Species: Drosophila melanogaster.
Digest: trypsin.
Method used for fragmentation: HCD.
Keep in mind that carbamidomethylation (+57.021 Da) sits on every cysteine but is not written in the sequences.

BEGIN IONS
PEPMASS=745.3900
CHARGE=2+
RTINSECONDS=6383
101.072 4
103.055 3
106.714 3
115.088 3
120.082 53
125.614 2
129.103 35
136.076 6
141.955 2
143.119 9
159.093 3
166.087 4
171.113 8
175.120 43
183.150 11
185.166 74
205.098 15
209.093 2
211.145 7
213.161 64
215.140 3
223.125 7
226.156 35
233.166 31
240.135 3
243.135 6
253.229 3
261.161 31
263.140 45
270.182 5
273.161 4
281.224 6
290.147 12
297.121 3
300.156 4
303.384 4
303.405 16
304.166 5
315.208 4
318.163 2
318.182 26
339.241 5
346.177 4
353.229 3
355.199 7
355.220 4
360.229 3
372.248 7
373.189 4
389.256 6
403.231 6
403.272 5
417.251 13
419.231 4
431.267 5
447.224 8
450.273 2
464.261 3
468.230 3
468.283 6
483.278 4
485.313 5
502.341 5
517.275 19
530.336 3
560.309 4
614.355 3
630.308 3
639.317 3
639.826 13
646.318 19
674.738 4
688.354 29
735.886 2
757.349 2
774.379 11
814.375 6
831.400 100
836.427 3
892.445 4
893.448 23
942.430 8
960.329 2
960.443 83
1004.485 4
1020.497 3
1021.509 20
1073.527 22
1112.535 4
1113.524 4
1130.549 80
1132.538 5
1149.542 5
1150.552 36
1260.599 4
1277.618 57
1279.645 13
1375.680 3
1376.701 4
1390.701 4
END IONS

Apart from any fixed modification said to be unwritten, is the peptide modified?
Nope.

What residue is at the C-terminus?
R, that is, arginine.

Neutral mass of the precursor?
Multiplying (m/z − 1.00728) by 2 gives a neutral mass of 1488.765 Da.

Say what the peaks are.
101.072 is imm Q, 120.082 is imm F, 143.119 is internal GL-CO, 171.113 is internal GL, 175.120 is y1, 185.166 is a2, 205.098 is internal FG, 213.161 is b2, 215.140 is internal LE-CO, 233.166 is internal LF-CO, 243.135 is internal LE, 261.161 is internal LF, 290.147 is y2, 300.156 is internal GLE, 318.182 is internal LFG, 360.229 is b3, 389.256 is a4, 403.231 is y3, 417.251 is b4, 431.267 is internal LFGL, 447.224 is internal FGLE, 502.341 is a5, 517.275 is y4, 530.336 is b5, 630.308 is y11-H2O 2+, 639.317 is y11 2+, 646.318 is y5, 757.349 is y6-NH3, 774.379 is y6, 814.375 is y7-NH3, 831.400 is y7, 942.430 is y8-H2O, 960.443 is y8, 1073.527 is y9, 1112.535 is y10-H2O, 1113.524 is y10-NH3, 1130.549 is y10, 1260.599 is y11-NH3, 1277.618 is y11, 1390.701 is y12

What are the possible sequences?
VLFGLEGQENIDR
Probability: 0.99